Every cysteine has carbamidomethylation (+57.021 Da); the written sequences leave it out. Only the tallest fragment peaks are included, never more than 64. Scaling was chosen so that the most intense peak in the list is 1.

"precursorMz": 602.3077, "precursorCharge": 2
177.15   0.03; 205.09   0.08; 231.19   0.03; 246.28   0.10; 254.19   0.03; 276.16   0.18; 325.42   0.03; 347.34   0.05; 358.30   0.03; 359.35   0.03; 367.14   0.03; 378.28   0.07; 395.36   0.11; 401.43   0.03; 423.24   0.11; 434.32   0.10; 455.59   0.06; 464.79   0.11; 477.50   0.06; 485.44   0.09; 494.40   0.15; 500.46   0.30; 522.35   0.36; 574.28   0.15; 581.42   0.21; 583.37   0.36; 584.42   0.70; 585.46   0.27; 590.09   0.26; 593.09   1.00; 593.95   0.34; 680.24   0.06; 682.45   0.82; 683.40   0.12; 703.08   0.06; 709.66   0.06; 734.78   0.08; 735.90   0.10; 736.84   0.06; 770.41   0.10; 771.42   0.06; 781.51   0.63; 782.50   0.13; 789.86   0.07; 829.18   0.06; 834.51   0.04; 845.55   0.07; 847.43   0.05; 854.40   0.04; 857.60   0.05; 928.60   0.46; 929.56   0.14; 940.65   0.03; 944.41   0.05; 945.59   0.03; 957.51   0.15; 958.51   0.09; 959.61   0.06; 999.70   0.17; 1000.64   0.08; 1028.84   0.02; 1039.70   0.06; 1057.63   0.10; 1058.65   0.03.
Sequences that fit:
1) GFAFVTM[Oxidation]SSLK	very high
Elemental formula: C55H86N12O16S
Explained intensity: 61%
Backbone bonds with an ion: 9 of 10
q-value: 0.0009
Observed mass: 1202.601 Da
Order taken from the database: G1-F2
What each peak is:
177.15   0.03 a2; 205.09   0.08 b2; 231.19   0.03 unknown; 246.28   0.10 unknown; 254.19   0.03 unknown; 276.16   0.18 b3; 325.42   0.03 unknown; 347.34   0.05 y3; 358.30   0.03 unknown; 359.35   0.03 unknown; 367.14   0.03 unknown; 378.28   0.07 unknown; 395.36   0.11 a4; 401.43   0.03 unknown; 423.24   0.11 b4; 434.32   0.10 y4; 455.59   0.06 unknown; 464.79   0.11 y8²⁺; 477.50   0.06 unknown; 485.44   0.09 unknown; 494.40   0.15 a5; 500.46   0.30 y9²⁺; 522.35   0.36 b5; 574.28   0.15 unknown; 581.42   0.21 y5; 583.37   0.36 unknown; 584.42   0.70 unknown; 585.46   0.27 unknown; 590.09   0.26 unknown; 593.09   1.00 precursor-H2O²⁺; 593.95   0.34 unknown; 680.24   0.06 unknown; 682.45   0.82 y6; 683.40   0.12 y6 iso1; 703.08   0.06 unknown; 709.66   0.06 unknown; 734.78   0.08 unknown; 735.90   0.10 unknown; 736.84   0.06 unknown; 770.41   0.10 b7; 771.42   0.06 b7 iso1; 781.51   0.63 y7; 782.50   0.13 y7 iso1; 789.86   0.07 unknown; 829.18   0.06 unknown; 834.51   0.04 unknown; 845.55   0.07 unknown; 847.43   0.05 unknown; 854.40   0.04 unknown; 857.60   0.05 b8; 928.60   0.46 y8; 929.56   0.14 y8 iso1; 940.65   0.03 unknown; 944.41   0.05 b9; 945.59   0.03 b9 iso1; 957.51   0.15 unknown; 958.51   0.09 unknown; 959.61   0.06 unknown; 999.70   0.17 y9; 1000.64   0.08 y9 iso1; 1028.84   0.02 unknown; 1039.70   0.06 b10-H2O; 1057.63   0.10 b10; 1058.65   0.03 b10 iso1.

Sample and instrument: Derived from Arabidopsis thaliana. Protease used: trypsin. Instrument for these spectra: LTQ Orbitrap Velos. Fragment m/z values are accurate only to about 0.5.